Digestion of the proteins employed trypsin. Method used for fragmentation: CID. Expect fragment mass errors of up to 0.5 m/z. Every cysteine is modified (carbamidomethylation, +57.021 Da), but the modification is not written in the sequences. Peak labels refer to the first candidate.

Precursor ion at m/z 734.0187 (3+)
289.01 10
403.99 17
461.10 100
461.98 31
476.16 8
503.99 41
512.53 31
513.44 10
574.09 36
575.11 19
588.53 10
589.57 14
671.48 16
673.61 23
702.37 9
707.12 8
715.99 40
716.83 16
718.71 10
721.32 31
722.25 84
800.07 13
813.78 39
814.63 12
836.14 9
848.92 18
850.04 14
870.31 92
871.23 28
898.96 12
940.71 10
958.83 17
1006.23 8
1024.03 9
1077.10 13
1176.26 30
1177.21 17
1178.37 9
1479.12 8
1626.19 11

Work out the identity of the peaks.
289.01 [y_2], 403.99 [y_3], 461.10 [y_4], 461.98 [y_4 13C], 476.16 [a_5], 503.99 [b_5], 512.53 [y_9²⁺], 574.09 [y_5], 588.53 [b_11²⁺], 673.61 [b_13-H2O²⁺], 721.32 [y_6], 813.78 [b_15²⁺], 836.14 [y_7], 848.92 [y_15²⁺], 870.31 [b_16²⁺], 898.96 [b_17²⁺], 958.83 [y_17²⁺], 1024.03 [y_9], 1077.10 [b_10], 1176.26 [b_11], 1177.21 [b_11 13C]

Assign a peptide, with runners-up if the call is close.
GILGYTEDDLVSTDFIGDNR
Est. probability: 99%

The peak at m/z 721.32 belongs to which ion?
That peak, m/z 721.32, is y_6: the last 6 residues (FIGDNR), charge 1+.